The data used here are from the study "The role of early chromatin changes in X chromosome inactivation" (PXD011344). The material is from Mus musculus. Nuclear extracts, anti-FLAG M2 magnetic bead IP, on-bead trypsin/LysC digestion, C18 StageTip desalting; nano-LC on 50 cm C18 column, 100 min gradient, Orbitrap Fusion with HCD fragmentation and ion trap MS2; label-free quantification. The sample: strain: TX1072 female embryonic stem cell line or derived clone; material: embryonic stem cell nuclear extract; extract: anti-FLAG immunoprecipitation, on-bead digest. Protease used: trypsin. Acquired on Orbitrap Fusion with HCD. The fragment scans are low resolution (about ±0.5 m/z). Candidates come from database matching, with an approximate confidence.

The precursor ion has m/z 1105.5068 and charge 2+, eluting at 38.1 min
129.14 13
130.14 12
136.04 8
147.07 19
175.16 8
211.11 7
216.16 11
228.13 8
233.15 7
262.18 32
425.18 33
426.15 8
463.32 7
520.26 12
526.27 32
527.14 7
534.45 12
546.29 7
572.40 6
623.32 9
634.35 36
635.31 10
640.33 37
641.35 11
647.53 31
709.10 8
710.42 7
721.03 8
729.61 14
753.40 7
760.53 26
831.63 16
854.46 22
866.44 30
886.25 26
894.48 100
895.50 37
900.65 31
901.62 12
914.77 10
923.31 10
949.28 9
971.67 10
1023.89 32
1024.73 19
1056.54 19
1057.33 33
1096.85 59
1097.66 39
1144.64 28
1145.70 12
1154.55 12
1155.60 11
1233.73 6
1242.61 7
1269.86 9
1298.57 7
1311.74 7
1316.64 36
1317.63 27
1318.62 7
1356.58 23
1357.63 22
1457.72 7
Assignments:
147.07  y(1) +K
262.18  y(2) +D
425.18  y(3) +Y
526.27  y(4) +T
640.33  y(5) +N
753.40  y(6) +I
854.46  y(7) +T
1056.54  y(9) +SD
1316.64  y(11) +PY
228.13  b(2) +AR
520.26  b(4) +EY
634.35  b(5) +N
894.48  b(7) +PY
1154.55  b(9) +PY
1356.58  b(11) +SD
1457.72  b(12) +T
729.61  b(12)^2
129.14  y(1)-H2O
623.32  y(5)-NH3
1298.57  y(11)-H2O
211.11  b(2)-NH3
866.44  a(7)
1096.85  prec-H2O^2
136.04  immonium Y
426.15  y(3) M+1
527.14  y(4) M+1
635.31  b(5) M+1
641.35  y(5) M+1
895.50  b(7) M+1
1317.63  y(11) M+1
1357.63  b(11) M+1
Putative peptide: AREYNPYPYSDTINTYDK (very high, 99%)
Modified residues: none; Precursor error: +1.2 ppm; Matched intensity: 59%; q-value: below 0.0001; From protein: CLIP-associating protein 1 (Clasp1, Q80TV8); Location: 1258-1275; Residues whose order the peaks leave open: A1-R2, E3-Y4, P6-Y7, P8-Y9, S10-D11